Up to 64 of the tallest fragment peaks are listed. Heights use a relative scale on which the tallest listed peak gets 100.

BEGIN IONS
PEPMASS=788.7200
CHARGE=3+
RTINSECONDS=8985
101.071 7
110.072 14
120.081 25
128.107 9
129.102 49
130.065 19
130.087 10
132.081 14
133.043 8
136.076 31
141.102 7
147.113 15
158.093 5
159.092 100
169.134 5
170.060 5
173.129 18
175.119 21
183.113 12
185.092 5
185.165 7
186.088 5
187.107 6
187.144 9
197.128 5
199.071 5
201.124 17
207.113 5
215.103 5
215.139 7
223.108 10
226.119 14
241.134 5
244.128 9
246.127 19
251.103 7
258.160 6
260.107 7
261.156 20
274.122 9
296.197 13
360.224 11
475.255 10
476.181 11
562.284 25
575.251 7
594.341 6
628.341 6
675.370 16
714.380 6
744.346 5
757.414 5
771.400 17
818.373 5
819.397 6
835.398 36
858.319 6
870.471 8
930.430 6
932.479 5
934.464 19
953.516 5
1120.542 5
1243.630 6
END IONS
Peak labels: [(101.071, "immonium Q"), (129.102, "y1-H2O+"), (130.087, "y1-NH3+"), (133.043, "immonium C(cam)"), (147.113, "y1+"), (158.093, "internal GQ-CO"), (159.092, "immonium W"), (173.129, "a2+"), (183.113, "b2-H2O+"), (186.088, "internal GQ"), (187.107, "internal SV"), (187.144, "internal TL-CO"), (197.128, "internal TL-H2O"), (201.124, "b2+"), (215.103, "internal VD"), (215.139, "internal TL"), (244.128, "y2-NH3+"), (246.127, "internal C[Carbamidomethyl]I-CO"), (260.107, "internal VC[Carbamidomethyl]"), (261.156, "y2+"), (274.122, "internal C[Carbamidomethyl]I"), (296.197, "b3-H2O+"), (360.224, "y3+"), (475.255, "y4+"), (476.181, "internal C[Carbamidomethyl]ISD"), (562.284, "y5+"), (675.370, "y6+"), (818.373, "y7-NH3+"), (835.398, "y7+"), (934.464, "y8+"), (1120.542, "y9+"), (1243.630, "b11+")]
Ranked matches:
  VTLWKESVDGQWVC[Carbamidomethyl]ISDVNK isolated at M+1 (0.65)
  VTLWKESVDGQ[Deamidated]WVC[Carbamidomethyl]ISDVNK (0.25)
From protein: Protein SEC13 homolog (SEC13, P55735)
Position in protein: 286-305

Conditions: Sampled organism(s): Homo sapiens. Recorded for this sample: material: primary fibroblasts; treatment: interleukin 1-beta; extract: cytoplasmic fraction; method: Q Exactive, data-dependent, label-free. The protein sample was treated with trypsin for digestion. Fragmented by HCD.